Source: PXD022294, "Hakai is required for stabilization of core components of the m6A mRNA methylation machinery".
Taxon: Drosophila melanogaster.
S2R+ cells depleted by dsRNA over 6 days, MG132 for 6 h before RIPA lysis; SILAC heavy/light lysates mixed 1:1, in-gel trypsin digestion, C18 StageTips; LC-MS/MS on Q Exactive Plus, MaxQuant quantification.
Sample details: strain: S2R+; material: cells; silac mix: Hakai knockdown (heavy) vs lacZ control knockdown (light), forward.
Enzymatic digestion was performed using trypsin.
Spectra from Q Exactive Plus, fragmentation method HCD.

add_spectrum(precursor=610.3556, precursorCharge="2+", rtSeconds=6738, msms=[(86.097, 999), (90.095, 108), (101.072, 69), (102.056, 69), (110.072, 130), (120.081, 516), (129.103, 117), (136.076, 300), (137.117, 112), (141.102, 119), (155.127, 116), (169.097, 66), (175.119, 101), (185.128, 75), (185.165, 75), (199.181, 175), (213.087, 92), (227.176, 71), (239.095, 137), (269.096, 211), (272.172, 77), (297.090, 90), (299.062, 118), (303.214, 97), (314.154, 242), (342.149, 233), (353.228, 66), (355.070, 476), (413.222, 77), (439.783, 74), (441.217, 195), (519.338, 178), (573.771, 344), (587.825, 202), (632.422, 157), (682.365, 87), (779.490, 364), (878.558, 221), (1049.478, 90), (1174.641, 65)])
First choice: C[Nethylmaleimide]IVFIR[Label:13C(6)15N(4)]PTK[Label:13C(6)15N(2)]
P(correct): 99%
Modifications: N-ethylmaleimide on C1, a heavy SILAC label on R6 and a heavy SILAC label on K9; Elemental formula: C44[13C]12H92N8[15N]6O13S; Monoisotopic mass: 1218.6914 Da; Precursor error: +4.3 ppm; Share of listed intensity explained: 50%; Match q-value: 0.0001; Taxon: Drosophila melanogaster; Neutral mass: 1218.697 Da
Interpreted peaks: 86.097 [L/I immonium]; 120.081 [F immonium]; 137.117 [y1-H2O]; 155.127 [y1]; 314.154 [a2]; 342.149 [b2]; 353.228 [y3]; 413.222 [a3]; 439.783 [y7²⁺]; 441.217 [b3]; 519.338 [y4]; 632.422 [y5]; 779.490 [y6]; 878.558 [y7]